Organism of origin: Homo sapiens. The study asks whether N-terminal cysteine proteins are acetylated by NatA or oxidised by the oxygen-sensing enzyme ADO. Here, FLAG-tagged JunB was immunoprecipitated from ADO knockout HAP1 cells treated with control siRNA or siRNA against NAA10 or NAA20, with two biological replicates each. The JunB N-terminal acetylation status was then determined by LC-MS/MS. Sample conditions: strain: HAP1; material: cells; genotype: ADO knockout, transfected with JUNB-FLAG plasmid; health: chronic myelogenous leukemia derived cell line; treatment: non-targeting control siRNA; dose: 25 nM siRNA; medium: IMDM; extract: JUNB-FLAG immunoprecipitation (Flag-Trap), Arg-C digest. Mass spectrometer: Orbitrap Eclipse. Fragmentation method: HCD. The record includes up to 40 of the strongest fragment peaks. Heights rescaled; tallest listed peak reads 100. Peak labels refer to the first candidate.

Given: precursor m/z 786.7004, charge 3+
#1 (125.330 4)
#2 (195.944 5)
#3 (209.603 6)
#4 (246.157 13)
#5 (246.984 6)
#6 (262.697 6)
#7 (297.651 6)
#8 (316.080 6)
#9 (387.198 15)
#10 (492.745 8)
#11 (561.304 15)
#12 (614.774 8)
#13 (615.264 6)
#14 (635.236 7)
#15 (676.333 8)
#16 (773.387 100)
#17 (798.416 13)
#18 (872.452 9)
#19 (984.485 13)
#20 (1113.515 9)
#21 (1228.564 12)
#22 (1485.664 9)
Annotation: {"y2+ +AR": 246.157, "y5+ +SID": 561.304, "y6+ +D": 676.333, "y7+ +P": 773.387, "y7++": 387.198, "y8+ +V": 872.452, "b8+": 798.416, "b10+ +GE": 984.485, "b10++": 492.745, "b11+ +E": 1113.515, "b12+ +D": 1228.564, "b12++": 614.774, "b14+ +EQ": 1485.664}
Likeliest peptide: SGERPVTAGEEDEQVPDSIDAR isolated at M+1
Confidence: very likely
Molecular formula: C95H153N29O41
Calculated mass: 2356.0779 Da
Measured neutral mass: 2357.079 Da (M+1 peak)